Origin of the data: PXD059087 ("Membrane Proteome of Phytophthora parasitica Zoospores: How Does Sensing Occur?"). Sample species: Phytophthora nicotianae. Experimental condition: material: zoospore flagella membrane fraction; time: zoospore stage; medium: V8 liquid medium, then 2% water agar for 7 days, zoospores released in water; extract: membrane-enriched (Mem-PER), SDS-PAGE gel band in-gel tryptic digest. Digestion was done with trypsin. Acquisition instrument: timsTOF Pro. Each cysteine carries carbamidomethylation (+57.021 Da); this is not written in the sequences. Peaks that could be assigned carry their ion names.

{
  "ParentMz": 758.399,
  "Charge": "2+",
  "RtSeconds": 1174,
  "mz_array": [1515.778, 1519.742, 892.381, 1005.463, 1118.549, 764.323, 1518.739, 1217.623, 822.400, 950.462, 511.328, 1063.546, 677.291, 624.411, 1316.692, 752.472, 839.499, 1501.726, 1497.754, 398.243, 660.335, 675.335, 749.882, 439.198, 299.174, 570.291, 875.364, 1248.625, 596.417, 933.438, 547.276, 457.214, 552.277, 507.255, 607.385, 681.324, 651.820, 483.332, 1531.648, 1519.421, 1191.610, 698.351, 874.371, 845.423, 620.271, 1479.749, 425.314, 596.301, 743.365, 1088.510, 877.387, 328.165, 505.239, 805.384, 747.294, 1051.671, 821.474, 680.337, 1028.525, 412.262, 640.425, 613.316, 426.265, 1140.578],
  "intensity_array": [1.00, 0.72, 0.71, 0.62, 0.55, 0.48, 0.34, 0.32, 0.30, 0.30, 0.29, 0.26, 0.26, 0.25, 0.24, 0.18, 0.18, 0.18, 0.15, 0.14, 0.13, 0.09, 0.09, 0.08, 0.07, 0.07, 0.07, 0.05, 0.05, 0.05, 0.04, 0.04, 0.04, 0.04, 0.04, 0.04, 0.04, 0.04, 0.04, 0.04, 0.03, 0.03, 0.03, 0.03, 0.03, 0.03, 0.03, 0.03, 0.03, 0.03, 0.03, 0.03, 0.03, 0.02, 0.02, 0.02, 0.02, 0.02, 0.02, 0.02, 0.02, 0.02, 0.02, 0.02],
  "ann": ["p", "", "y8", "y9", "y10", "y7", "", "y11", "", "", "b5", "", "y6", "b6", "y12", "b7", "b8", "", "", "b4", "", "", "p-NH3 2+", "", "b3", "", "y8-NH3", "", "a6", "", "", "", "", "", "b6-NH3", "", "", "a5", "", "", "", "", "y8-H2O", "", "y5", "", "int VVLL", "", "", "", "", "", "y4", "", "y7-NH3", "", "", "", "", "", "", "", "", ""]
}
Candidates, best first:
- AQVVLLQSGDENSR (prob. 99%)
Mods: none
Monoisotopic mass: 1514.7689 Da
Residues whose order the peaks leave open: A1-Q2, E11-R14